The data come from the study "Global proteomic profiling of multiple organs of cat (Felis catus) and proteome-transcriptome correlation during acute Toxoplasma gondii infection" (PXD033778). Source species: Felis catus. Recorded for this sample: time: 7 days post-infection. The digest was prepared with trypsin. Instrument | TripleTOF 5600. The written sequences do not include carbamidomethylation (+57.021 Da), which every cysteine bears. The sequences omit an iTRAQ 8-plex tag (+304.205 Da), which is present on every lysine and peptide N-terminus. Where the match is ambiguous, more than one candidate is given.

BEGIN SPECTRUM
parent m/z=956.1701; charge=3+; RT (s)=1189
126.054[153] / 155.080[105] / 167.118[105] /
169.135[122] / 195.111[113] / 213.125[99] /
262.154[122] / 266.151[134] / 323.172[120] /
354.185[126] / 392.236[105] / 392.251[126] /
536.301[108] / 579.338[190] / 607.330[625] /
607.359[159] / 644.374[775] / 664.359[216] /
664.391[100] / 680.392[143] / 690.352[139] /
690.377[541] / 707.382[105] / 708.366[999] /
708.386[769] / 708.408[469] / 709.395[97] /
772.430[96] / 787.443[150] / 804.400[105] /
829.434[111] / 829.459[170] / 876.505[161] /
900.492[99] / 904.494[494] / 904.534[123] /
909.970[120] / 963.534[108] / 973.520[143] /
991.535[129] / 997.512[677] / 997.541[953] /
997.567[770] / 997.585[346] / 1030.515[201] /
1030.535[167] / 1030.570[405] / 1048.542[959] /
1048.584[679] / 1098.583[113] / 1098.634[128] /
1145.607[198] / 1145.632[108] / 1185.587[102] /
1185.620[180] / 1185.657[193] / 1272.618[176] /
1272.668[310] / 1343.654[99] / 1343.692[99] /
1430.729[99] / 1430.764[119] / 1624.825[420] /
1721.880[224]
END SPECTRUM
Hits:
* SSGATPVSGPPPPSASSTPAGQPTAISR | confident
Modifications: only the fixed ones
Formula: C115[13C]7H200N35[15N]O43
Precursor error: +3.8 ppm
Matched intensity: 55%
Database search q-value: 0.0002
Source protein: SRC kinase signaling inhibitor 1 (SRCIN1, A0ABI7YIY5)
Position in protein: 789-816
Species: Felis catus
Precursor neutral mass: 2865.488 Da
Residues whose order the peaks leave open: S2-G3, P6-V7, P23-I26, S27-R28
Peaks accounted for:
m/z 262.154: y2
m/z 644.374: y6
m/z 772.430: y7
m/z 829.459: y8
m/z 900.492: y9
m/z 997.541: y10
m/z 1098.583: y11
m/z 1185.620: y12
m/z 1272.668: y13
m/z 1343.692: y14
m/z 1430.729: y15
m/z 1624.825: y17
m/z 1721.880: y18
m/z 909.970: y19++
m/z 392.251: b1
m/z 536.301: b3
m/z 607.330: b4
m/z 708.386: b5
m/z 904.494: b7
m/z 991.535: b8
m/z 1048.542: b9
m/z 1145.607: b10
m/z 804.400: y17-NH3++
m/z 690.377: b5-H2O
m/z 973.520: b8-H2O
m/z 1030.535: b9-H2O
m/z 579.338: a4
m/z 680.392: a5
m/z 876.505: a7
m/z 963.534: a8
m/z 155.080: int GP
m/z 167.118: int PP-CO
m/z 195.111: int PP
m/z 709.395: b5 iso1